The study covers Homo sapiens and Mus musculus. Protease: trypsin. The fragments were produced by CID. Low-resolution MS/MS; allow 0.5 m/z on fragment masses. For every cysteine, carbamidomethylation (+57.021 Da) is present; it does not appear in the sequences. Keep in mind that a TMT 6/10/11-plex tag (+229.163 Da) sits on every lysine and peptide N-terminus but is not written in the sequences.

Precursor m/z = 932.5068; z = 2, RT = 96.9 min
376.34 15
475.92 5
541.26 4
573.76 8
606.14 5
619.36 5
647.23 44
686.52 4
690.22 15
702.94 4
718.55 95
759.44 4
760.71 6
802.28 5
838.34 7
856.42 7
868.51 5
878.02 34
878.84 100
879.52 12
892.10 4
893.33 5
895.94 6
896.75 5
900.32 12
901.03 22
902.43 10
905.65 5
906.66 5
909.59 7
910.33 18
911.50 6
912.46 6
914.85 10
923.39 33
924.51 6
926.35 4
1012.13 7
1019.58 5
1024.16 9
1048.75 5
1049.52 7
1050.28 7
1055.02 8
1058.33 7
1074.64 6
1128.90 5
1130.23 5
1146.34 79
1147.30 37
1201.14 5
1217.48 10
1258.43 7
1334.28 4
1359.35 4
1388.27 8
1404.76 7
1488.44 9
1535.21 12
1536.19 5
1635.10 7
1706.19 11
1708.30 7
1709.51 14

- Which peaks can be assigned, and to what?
  - 376.34: y1 +K
- 606.14: y3 +TE
- 838.34: y5 +TM
- 1049.52: y7 +PN
- 1146.34: y8 +P
- 573.76: y8++
- 1217.48: y9 +A
- 1388.27: y11 +GN
- 647.23: b4
- 718.55: b5 +A
- 1258.43: b10
- 1359.35: b11 +T
- 1488.44: b12 +E
- 619.36: a4
- 690.22: a5
- 923.39: p-H2O++
- 1147.30: y8 iso1

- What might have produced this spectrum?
  VFGNAPPNTMTEK 99%

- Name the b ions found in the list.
  b4, b5, b10, b11 and b12.

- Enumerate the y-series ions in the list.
  y1, y3, y5, y7, y8, y9 and y11.

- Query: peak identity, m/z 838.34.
  The peak at m/z 838.34 is assigned to y5, which represents the last 5 residues (TMTEK), charge 1+.

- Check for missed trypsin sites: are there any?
  None.